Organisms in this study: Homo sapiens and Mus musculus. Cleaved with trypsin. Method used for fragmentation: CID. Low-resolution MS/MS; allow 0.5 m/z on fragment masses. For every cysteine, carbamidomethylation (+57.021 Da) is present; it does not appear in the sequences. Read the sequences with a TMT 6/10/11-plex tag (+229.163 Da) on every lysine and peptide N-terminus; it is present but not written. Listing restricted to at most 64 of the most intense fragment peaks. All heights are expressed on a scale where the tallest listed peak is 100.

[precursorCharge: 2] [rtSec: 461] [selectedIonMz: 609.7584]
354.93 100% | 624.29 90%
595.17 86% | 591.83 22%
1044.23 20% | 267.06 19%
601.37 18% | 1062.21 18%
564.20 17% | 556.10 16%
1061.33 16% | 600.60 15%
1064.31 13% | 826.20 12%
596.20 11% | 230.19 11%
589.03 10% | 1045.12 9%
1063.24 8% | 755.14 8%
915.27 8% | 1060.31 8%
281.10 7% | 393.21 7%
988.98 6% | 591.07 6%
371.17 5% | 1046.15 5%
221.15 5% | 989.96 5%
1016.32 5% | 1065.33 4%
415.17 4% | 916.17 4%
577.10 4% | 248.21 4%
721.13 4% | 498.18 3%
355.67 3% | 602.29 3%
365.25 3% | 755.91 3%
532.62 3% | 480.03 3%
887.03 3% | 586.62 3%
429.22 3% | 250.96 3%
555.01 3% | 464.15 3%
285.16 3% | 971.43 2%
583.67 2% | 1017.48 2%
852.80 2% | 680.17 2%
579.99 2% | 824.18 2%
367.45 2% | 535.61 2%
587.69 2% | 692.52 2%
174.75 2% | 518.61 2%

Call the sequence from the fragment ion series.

Precursor (2+) at m/z 609.7584: neutral mass 1217.502 Da.

y series (read from the C-terminus; start 19.018, water plus a proton):
y(n) 464.15: +445.13 = unidentified residues
y(n) 624.29: +160.14 = C(+57.02)
y(n) 826.20: +201.91 = a gap that could be A + M, or D + S, or T + T
Step from the last y ion to MH+: 392.31 = Y with the terminal +229.16

b series, reading in from the N-terminus, initial value a proton (1.007):
b1 393.21: +392.20 = Y with the terminal +229.16
b3 595.17: +201.96 = a gap that could be A + M, or D + S, or T + T
b4 755.14: +159.97 = C(+57.02)
b5 915.27: +160.13 = C(+57.02)
b6 1044.23: +128.96 = E
What is left from the last b ion to MH+ less water: 156.27 = R

That gives Y{201.96}CCER; these steps do not settle the rest.

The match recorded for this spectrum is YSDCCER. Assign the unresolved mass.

Gap 201.96 -> SD (202.059)
Whole peptide: calculated 1217.501 Da, measured 1217.502.

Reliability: 98%
Fragment annotation: 624.29 = y4, 595.17 = b3, 1044.23 = b6, 600.60 = parent-H2O++, 826.20 = y6, 596.20 = b3 13C, 1045.12 = b6 13C, 755.14 = b4, 915.27 = b5, 393.21 = b1, 1016.32 = a6, 916.17 = b5 13C, 577.10 = b3-H2O, 721.13 = y5-H2O, 365.25 = a1, 464.15 = y3